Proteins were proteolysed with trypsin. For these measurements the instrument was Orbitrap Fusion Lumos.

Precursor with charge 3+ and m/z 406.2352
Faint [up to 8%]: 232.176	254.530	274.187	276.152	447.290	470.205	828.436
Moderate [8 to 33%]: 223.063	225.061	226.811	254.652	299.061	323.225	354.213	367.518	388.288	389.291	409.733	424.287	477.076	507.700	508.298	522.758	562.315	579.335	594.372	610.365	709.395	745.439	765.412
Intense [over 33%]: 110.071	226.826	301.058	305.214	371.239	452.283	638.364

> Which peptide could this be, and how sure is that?
(+304.21)-FWAHPVR
Confidence: high, 99%
Alternative assignments: none

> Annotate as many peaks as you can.
mz,ion
110.07,immonium H
254.65,y4^2
274.19,y2
305.21,intact tag
354.21,y3-17
371.24,y3
424.29,a1
452.28,b1
508.30,y4
562.32,y5-17
579.34,y5
610.37,a2
638.36,b2
709.40,b3
765.41,y6

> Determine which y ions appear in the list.
y2, y3, y4, y5 and y6.

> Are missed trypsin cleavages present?
The peptide contains none.

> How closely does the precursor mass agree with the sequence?
By calculation the m/z is 406.2352, which means an error of 0.0 ppm.

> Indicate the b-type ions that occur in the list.
b1, b2 and b3.